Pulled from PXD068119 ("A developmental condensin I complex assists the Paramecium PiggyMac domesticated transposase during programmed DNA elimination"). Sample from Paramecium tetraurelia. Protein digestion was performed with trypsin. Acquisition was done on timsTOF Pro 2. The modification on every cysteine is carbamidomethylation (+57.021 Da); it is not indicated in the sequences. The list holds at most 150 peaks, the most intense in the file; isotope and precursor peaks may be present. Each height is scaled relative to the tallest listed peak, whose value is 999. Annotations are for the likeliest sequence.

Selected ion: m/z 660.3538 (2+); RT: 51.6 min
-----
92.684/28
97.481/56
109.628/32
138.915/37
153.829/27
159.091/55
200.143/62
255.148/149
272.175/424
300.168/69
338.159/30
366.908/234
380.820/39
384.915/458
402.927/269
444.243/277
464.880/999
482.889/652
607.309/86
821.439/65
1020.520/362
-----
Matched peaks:
m/z 444.243: y4
m/z 607.309: y5 +Y
m/z 821.439: y7 +TI
m/z 1020.520: y9 +AQ
m/z 300.168: b2 +WI
m/z 272.175: a2
m/z 159.091: W immonium
Assignment: WIAQTIYPAEK
P(correct): 90%
Molecular formula: C63H94N14O17 | Calculated monoisotopic mass: 1318.6921 Da | Precursor mass error: +0.7 ppm | Matched intensity: 30% | Bonds covered: 4 of 10 | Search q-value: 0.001